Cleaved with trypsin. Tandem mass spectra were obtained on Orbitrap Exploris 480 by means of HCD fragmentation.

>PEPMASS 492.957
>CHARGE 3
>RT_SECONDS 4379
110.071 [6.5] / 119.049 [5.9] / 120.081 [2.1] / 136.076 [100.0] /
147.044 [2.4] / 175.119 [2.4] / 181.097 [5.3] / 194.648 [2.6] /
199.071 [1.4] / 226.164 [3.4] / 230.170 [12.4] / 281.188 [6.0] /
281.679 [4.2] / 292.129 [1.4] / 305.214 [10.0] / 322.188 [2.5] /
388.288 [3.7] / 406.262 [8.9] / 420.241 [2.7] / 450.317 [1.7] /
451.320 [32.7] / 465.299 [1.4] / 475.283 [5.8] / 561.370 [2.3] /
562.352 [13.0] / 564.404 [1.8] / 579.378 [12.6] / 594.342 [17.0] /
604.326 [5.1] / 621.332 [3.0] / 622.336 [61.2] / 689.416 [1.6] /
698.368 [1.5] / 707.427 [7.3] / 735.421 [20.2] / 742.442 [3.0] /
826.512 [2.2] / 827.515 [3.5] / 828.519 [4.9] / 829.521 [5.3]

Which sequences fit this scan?
(tmtpro)-TSELYQK(tmtpro), 0.98

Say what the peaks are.
451.320,y1
226.164,y1^2
579.378,y2
742.442,y3
406.262,b1
622.336,b3
735.421,b4
561.370,y2-H2O
562.352,y2-NH3
281.679,y2-NH3^2
475.283,b2-H2O
604.326,b3-H2O
465.299,a2
594.342,a3
707.427,a4
292.129,int YQ
136.076,immonium Y
305.214,intact tag

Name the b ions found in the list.
b1, b3 and b4.

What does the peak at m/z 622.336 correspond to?
The peak at m/z 622.336 is the ion b3, which here means the first 3 residues (TSE), charge 1+.

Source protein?
Putative phospholipase B-like 2 (PLBD2, Q8NHP8), residues 414 to 420.

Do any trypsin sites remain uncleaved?
Missed cleavages: none.